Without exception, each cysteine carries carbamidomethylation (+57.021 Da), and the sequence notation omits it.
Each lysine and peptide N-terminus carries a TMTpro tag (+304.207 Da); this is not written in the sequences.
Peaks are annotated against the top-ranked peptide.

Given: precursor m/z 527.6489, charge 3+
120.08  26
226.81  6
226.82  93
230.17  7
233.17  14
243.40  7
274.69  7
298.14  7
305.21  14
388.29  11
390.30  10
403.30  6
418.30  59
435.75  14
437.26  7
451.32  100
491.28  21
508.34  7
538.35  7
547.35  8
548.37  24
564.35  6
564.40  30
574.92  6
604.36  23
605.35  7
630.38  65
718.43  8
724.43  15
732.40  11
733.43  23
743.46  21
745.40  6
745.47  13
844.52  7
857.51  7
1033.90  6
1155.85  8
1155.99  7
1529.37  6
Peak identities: 451.32 is y1+ +K, 564.40 is y2+ +L, 724.43 is y3+ +C, 418.30 is b1+ +L, 630.38 is b3+ +PD, 743.46 is b4+ +L, 857.51 is b5+ +N, 390.30 is a1+, 305.21 is whole tag
Ranking: {"LPDLNCLK": "near certain, 99%"}
Mods: only the fixed ones; Monoisotopic mass: 1579.9253 Da; Mass error: -0.3 ppm; Matched intensity: 44%; Bond coverage: 6 of 7; Source protein: Large ribosomal subunit protein uL11 (rplK, P62432); Location: 113-120; Species: Bdellovibrio bacteriovorus; Order taken from the database: P2-D3

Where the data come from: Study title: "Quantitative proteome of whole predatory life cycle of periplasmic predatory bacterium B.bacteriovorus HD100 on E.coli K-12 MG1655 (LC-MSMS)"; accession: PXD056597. The sample was taken from Bdellovibrio bacteriovorus HD100. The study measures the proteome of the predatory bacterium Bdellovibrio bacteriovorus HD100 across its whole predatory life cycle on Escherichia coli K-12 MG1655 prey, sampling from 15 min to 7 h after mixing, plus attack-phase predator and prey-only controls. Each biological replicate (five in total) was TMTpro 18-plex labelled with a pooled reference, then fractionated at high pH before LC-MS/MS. Sample conditions: strain: HD100 and K-12 MG1655; material: cell pellet; genotype: wild type; medium: Ca/HEPES buffer. Proteins were proteolysed with trypsin. Which instrument? Orbitrap Fusion Lumos.